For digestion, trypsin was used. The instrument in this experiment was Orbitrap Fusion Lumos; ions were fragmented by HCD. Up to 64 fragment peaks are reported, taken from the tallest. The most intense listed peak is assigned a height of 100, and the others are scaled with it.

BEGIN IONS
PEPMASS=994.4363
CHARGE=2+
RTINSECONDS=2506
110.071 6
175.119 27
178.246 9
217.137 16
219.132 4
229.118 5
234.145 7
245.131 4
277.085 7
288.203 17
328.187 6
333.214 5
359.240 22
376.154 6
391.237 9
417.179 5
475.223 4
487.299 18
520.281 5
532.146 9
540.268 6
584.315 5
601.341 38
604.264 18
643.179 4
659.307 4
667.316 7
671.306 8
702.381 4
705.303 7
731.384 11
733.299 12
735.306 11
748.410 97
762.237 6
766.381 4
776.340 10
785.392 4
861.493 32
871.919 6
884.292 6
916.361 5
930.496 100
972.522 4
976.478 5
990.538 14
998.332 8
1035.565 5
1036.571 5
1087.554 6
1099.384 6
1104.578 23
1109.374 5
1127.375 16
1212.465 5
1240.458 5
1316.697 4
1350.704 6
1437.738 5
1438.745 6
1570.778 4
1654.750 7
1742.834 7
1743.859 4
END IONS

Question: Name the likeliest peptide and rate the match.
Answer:
* MSFTEHC(triox)NEIFNQAIR (probable)

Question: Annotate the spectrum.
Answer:
110.071	imm H
175.119	y1+
288.203	y2+
359.240	y3+
487.299	y4+
532.146	int. EHC(triox)N
584.315	y5-NH3+
601.341	y5+
705.303	a6+
731.384	y6-NH3+
733.299	b6+
748.410	y6+
861.493	y7+
884.292	b7+
972.522	y8-H2O+
990.538	y8+
998.332	b8+
1087.554	y9-NH3+
1099.384	a9+
1104.578	y9+
1109.374	b9-H2O+
1127.375	b9+
1212.465	a10+
1240.458	b10+

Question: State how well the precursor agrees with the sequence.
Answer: The calculated m/z is 994.4355, so the error is +0.8 ppm.

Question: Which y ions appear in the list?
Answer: y1, y2, y3, y4, y5, y6, y7, y8 and y9.

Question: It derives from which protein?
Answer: Uncharacterized protein (CTM46_01885, A0A2D3LI64), residues 1 to 16; number of other genes with the same peptide: 4.